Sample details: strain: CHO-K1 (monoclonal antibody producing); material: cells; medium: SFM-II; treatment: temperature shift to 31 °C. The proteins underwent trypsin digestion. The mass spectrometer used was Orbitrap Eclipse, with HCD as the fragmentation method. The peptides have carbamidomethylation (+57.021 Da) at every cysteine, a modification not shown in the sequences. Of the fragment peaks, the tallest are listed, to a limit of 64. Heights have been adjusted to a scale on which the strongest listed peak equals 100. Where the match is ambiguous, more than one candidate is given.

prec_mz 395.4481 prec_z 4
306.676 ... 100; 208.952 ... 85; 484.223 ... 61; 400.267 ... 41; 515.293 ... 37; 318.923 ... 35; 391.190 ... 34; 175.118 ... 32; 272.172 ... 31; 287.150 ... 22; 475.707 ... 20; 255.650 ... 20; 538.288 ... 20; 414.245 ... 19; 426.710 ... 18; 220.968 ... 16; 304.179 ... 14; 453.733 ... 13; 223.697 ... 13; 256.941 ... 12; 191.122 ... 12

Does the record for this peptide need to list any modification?
Modifications to report: none.

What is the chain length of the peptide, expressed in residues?
Length: 13 residues.

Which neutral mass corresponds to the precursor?
Applying (m/z − 1.00728) × 4 yields 1577.763 Da.

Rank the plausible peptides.
FRPHQDADPDKPR (confidence 99%)

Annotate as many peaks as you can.
306.68 [y5 2+], 484.22 [b8 2+], 400.27 [y3], 515.29 [y4], 391.19 [b6 2+], 175.12 [y1], 272.17 [y2], 287.15 [b2-NH3], 475.71 [b8-NH3 2+], 538.29 [b4], 426.71 [b7 2+], 304.18 [b2]

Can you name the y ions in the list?
y1, y2, y3, y4 and y5.